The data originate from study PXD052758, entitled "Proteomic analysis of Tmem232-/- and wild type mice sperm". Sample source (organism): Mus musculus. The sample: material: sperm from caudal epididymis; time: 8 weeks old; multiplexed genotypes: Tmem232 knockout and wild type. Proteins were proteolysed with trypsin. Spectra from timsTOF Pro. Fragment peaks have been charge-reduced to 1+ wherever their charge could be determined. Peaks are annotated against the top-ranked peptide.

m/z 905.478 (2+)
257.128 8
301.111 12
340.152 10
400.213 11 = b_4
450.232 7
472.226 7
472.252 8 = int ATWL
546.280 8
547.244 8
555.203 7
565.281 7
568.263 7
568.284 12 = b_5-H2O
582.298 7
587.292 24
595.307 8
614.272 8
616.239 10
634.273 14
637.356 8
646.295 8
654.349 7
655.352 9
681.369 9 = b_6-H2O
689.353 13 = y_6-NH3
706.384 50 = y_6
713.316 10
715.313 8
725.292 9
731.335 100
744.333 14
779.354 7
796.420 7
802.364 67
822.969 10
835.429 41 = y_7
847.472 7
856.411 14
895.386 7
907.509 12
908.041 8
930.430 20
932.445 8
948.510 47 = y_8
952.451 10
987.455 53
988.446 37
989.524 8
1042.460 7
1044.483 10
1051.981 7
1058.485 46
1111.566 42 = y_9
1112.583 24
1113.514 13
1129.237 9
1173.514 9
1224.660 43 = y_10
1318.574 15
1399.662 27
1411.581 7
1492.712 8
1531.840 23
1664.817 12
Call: VQATWLYLEPIFSSR
Match confidence: high
Modifications: none
Elemental formula: C86H128N20O23
Calculated monoisotopic mass: 1808.9461 Da
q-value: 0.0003
Residues the ladder does not order: V1-T4, P10-R15